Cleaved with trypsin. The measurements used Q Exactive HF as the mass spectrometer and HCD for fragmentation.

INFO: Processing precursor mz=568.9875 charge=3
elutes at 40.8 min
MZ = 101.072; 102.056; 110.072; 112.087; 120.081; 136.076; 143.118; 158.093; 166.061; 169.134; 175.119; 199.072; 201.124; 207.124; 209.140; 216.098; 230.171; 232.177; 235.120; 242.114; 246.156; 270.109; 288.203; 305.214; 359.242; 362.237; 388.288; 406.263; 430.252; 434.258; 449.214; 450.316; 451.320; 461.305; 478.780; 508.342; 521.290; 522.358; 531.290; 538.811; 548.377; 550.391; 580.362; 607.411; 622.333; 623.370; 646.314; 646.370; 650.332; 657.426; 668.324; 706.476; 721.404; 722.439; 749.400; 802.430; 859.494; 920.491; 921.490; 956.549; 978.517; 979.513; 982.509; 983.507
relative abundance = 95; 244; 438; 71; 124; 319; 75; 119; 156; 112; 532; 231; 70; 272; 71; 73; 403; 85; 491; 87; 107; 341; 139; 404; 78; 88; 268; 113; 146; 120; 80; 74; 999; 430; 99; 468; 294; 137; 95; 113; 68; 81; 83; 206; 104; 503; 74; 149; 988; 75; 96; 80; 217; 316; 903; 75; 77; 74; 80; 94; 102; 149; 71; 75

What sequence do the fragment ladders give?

The 3+ precursor at m/z 568.9875 corresponds to a neutral mass of 1703.941 Da.

y series | from C-terminus | start H2O + H+ (19.018):
y1 451.320: +432.302 = K(+304.21)
y2 508.342: +57.022 = G
y3 623.370: +115.028 = D
y4 722.439: +99.069 = V
y5 859.494: +137.055 = H
y6 956.549: +97.055 = P
MH+ minus the last y ion: 748.40 = residues left unassigned

b ladder as read from the N-terminus, with a proton (1.007) as the base:
b1 406.263: +405.256 = T with the terminal +304.21
b2 521.290: +115.027 = D
b3 650.332: +129.042 = E
b4 749.400: +99.068 = V
b6 983.507: +234.107 = a gap that could be A + Y, or F + S, or H + P

The matching peptide is [TMTpro]-TDEVPHVDGK[TMTpro]; 1703.934 Da is its calculated mass.

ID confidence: very strong, 99%
Peak identities: 102.056 = E immonium, 110.072 = H immonium, 207.124 = internal PH-CO, 235.120 = internal PH, 305.214 = tag ion, 406.263 = b1, 430.252 = y5 2+, 449.214 = internal PHVD, 451.320 = y1, 478.780 = y6 2+, 508.342 = y2, 521.290 = b2, 622.333 = a3, 623.370 = y3, 650.332 = b3, 721.404 = a4, 722.439 = y4, 749.400 = b4, 859.494 = y5, 956.549 = y6, 983.507 = b6